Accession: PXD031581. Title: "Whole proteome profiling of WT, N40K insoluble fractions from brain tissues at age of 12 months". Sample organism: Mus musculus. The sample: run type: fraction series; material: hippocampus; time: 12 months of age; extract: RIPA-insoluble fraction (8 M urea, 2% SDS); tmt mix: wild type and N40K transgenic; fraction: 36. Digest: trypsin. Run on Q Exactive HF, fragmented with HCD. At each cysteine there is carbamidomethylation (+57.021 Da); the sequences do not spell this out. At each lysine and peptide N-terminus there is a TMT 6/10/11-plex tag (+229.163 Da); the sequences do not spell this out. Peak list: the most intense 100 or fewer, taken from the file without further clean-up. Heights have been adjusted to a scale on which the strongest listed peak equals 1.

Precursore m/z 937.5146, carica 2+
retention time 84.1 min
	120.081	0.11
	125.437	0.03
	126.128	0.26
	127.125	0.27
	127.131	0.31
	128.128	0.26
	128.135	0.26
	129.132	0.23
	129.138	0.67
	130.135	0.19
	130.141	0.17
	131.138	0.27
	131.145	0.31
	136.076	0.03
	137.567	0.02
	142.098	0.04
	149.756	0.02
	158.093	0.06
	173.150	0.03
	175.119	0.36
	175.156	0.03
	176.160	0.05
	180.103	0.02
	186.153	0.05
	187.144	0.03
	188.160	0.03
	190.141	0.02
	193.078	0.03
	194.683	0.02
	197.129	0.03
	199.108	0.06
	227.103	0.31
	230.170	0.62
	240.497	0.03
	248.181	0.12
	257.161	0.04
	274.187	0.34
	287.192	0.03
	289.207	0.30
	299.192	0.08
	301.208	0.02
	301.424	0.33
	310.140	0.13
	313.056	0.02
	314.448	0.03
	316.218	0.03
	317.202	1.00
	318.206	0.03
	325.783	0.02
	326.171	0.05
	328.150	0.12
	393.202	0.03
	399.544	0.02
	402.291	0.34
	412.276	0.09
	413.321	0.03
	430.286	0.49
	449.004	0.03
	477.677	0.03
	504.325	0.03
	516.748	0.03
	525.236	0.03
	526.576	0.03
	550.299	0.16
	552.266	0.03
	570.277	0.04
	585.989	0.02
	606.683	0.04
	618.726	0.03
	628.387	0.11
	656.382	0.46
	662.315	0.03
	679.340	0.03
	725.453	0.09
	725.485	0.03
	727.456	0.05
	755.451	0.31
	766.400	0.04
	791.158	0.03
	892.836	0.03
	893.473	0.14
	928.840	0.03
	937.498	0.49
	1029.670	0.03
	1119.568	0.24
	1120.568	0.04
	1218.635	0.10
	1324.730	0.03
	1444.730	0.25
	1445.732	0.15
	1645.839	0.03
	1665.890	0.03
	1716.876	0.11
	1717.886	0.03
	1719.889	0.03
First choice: SLPEVPETIEFEVR
Certainty: 0.99
Mods: only the fixed ones; Formula: C82[13C]4H137N18[15N]O27; Precursor mass error: +5.9 ppm; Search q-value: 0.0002; Taxon: Mus musculus; Residues whose order the peaks leave open: P3-E4, P6-E7, T8-I9, F11-E12
Peak annotations:
- 120.081: imm F
- 126.128: reporter
- 127.125: reporter
- 127.131: reporter
- 128.128: reporter
- 128.135: reporter
- 129.132: reporter
- 129.138: reporter
- 130.135: reporter
- 130.141: reporter
- 131.138: reporter
- 131.145: reporter
- 158.093: y1-NH3
- 175.119: y1
- 197.129: int. VP
- 199.108: int. PE-CO
- 227.103: int. PE
- 230.170: tag ion
- 257.161: y2-NH3
- 274.187: y2
- 289.207: a1
- 310.140: int. PET-H2O
- 317.202: b1
- 318.206: b1 isotope
- 326.171: int. PEV
- 328.150: int. PET
- 402.291: a2
- 412.276: b2-H2O
- 430.286: b2
- 550.299: y4
- 552.266: int. PEVPE
- 570.277: int. PETIE
- 628.387: a4
- 656.382: b4
- 662.315: y5-NH3
- 679.340: y5
- 727.456: a5
- 755.451: b5
- 893.473: y7
- 1119.568: y9
- 1120.568: y9 isotope
- 1218.635: y10
- 1324.730: b10
- 1444.730: y12
- 1445.732: y12 isotope